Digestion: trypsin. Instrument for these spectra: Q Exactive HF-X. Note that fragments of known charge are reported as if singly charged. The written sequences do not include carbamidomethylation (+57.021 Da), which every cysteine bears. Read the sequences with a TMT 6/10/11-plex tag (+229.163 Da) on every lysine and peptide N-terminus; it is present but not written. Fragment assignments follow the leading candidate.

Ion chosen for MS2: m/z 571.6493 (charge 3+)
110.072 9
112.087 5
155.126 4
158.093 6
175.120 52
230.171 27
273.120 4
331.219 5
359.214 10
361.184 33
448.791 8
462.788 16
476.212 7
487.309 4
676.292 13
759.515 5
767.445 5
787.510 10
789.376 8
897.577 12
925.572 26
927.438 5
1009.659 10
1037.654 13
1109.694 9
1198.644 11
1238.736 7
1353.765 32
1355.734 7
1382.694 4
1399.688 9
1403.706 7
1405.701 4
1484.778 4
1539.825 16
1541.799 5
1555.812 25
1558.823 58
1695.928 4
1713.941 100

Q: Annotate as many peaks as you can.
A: [(175.12, "y1"), (361.18, "y3"), (476.21, "y4"), (676.29, "y6"), (789.38, "y7"), (359.21, "b1"), (787.51, "b3"), (462.79, "b4++"), (1037.65, "b5"), (158.09, "y1-NH3"), (273.12, "y2-NH3"), (331.22, "a1"), (759.52, "a3"), (1009.66, "a5"), (110.07, "Imm-H"), (112.09, "Imm-R-NH3"), (230.17, "tag ion")]

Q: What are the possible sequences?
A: EAKHIAEDADR (prob. 99%)

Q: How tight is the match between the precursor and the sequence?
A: Error +0.1 ppm vs. calculated m/z 571.6492.

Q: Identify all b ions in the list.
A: b1, b3, b4 and b5.

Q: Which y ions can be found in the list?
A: y1, y3, y4, y6 and y7.